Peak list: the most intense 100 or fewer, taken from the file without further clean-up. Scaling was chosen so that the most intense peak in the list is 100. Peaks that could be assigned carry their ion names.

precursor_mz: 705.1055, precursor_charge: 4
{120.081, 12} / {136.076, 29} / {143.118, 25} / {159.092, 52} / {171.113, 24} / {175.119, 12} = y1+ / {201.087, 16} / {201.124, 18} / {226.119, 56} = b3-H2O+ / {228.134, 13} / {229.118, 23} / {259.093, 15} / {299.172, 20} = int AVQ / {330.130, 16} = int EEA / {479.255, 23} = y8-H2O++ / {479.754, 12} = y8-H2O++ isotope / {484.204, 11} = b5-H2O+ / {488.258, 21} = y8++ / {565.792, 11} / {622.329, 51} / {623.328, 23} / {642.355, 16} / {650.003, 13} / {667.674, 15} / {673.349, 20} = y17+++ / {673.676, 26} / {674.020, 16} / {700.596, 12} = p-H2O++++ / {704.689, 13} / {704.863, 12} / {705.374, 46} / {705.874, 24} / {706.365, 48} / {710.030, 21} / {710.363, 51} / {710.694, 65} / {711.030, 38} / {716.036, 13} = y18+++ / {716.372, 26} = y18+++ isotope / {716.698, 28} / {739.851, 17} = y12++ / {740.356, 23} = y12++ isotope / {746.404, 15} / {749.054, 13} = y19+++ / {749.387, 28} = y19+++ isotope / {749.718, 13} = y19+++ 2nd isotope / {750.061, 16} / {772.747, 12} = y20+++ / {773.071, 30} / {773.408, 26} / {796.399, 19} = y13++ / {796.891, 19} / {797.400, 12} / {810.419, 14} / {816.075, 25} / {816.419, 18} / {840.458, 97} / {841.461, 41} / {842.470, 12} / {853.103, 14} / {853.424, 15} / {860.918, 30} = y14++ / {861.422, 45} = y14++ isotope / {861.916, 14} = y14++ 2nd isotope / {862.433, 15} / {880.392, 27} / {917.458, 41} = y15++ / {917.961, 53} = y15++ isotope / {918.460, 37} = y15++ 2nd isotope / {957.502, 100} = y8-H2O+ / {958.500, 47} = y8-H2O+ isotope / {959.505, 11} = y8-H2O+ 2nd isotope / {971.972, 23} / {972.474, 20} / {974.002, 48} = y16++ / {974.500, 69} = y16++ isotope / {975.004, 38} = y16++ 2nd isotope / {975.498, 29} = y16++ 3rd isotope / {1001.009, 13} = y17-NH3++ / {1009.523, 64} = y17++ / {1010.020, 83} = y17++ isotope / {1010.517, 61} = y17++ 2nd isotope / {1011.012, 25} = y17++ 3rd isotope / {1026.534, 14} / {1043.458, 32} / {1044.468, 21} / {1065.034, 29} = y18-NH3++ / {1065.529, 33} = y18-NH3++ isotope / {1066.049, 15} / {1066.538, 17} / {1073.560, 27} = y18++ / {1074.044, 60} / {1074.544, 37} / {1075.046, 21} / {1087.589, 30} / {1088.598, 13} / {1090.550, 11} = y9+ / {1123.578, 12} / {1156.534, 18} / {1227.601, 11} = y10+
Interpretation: GSVEEAVQALIELHNHDLGENHHLR
How sure: very strong
Modifications: none
Formula: C120H189N39O40
Precursor error: -0.9 ppm
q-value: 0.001
Protein match: Polypyrimidine tract-binding protein 1 (Ptbp1, P17225)
Location: 523-547
Observed mass: 2816.393 Da
Order not fixed by the main ion series: G1-E5, H14-N15, L18-L24

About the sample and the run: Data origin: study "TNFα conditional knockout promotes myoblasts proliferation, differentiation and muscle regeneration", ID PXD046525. The sample was obtained from Mus musculus. The sample: material: primary myoblasts; genotype: floxed control (Tnf flox); time: 2 days differentiation; extract: nuclear protein fraction. Digestion protease: trypsin. The fragmentation method was HCD, and the measurements were made on Orbitrap Exploris 480.